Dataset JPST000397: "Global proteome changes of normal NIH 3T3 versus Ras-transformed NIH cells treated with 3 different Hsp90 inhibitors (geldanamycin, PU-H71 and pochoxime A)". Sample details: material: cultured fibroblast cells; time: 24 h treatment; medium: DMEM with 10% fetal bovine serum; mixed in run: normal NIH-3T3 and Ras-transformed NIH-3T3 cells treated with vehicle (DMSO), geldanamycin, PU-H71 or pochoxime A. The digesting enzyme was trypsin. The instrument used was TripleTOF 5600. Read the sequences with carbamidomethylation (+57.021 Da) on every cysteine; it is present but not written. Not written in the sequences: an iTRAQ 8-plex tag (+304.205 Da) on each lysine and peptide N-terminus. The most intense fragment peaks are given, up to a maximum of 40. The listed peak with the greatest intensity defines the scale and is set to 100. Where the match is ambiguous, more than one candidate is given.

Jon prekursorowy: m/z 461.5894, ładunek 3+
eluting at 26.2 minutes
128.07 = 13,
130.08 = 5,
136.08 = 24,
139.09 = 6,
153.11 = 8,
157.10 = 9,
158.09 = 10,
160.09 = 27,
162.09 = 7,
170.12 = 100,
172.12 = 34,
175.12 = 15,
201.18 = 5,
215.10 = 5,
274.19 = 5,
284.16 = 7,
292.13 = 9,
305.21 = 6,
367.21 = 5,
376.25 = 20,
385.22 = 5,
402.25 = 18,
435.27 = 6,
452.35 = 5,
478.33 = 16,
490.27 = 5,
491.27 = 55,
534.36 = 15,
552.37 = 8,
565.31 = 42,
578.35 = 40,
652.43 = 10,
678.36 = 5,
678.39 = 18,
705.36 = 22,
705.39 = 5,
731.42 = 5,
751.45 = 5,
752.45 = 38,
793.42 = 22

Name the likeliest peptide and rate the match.
ADVDLYQVR
Confidence: 99%

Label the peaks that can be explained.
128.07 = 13 ?,
130.08 = 5 ?,
136.08 = 24 immonium Y,
139.09 = 6 ?,
153.11 = 8 ?,
157.10 = 9 ?,
158.09 = 10 y1-NH3,
160.09 = 27 ?,
162.09 = 7 ?,
170.12 = 100 ?,
172.12 = 34 ?,
175.12 = 15 y1,
201.18 = 5 ?,
215.10 = 5 ?,
274.19 = 5 y2,
284.16 = 7 ?,
292.13 = 9 ?,
305.21 = 6 intact tag,
367.21 = 5 ?,
376.25 = 20 b1,
385.22 = 5 y3-NH3,
402.25 = 18 y3,
435.27 = 6 ?,
452.35 = 5 ?,
478.33 = 16 ?,
490.27 = 5 ?,
491.27 = 55 b2,
534.36 = 15 ?,
552.37 = 8 ?,
565.31 = 42 y4,
578.35 = 40 ?,
652.43 = 10 ?,
678.36 = 5 ?,
678.39 = 18 y5,
705.36 = 22 b4,
705.39 = 5 ?,
731.42 = 5 ?,
751.45 = 5 ?,
752.45 = 38 ?,
793.42 = 22 y6

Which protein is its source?
26S proteasome non-ATPase regulatory subunit 9 (Psmd9, Q9CR00), residues 65 to 73.

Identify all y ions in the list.
y1, y2, y3, y4, y5 and y6.

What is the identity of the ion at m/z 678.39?
m/z 678.39 is labelled y5, which refers to the last 5 residues (LYQVR), charge 1+.